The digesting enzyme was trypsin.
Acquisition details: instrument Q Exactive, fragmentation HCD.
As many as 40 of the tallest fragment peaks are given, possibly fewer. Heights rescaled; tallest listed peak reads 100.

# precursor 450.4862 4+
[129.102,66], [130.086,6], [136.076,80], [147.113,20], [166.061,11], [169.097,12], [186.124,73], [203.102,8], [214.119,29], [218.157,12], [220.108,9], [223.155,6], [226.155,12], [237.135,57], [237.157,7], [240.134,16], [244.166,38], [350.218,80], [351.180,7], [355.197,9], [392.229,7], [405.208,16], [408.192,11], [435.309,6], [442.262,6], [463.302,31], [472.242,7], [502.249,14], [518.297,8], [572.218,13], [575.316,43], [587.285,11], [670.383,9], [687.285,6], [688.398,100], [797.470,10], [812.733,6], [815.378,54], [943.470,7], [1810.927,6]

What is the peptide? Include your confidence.
VHIIYTEKPTDEEPK
Confidence in the match: 99%

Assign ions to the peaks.
y1-H2O: 129.102
y1-NH3: 130.086
immonium Y: 136.076
y1: 147.113
y2-H2O: 226.155
b2: 237.135
y2: 244.166
b3: 350.218
y3-H2O: 355.197
y7^2: 408.192
a4: 435.309
b4: 463.302
y8^2: 472.242
y4: 502.249
int(PTDEE): 572.218
y10^2: 587.285
y7: 815.378
y8: 943.470

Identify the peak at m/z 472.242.
Assignment for m/z 472.242: y8^2, i.e. the last 8 residues (KPTDEEPK), charge 2+.

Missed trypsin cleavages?
It has none.

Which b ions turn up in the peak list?
b2, b3 and b4.